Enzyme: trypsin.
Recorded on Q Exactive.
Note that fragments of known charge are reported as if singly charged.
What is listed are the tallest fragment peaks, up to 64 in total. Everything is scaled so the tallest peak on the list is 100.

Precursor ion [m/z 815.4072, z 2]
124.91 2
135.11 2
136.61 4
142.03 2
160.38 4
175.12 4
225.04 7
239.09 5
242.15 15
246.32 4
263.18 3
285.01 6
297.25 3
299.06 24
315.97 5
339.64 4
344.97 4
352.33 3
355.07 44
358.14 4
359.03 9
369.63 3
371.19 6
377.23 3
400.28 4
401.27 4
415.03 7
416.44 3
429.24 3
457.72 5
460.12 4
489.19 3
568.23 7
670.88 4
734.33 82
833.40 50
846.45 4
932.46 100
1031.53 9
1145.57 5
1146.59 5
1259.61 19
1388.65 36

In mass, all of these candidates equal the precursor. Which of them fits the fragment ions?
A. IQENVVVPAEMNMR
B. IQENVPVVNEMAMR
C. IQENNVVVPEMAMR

C.

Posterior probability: 99%
Matched peaks: y1 at 175.12 | y6 at 734.33 | y7 at 833.40 | y8 at 932.46 | y9 at 1031.53 | y10 at 1145.57 | y11 at 1259.61 | y12 at 1388.65 | b2 at 242.15 | b3 at 371.19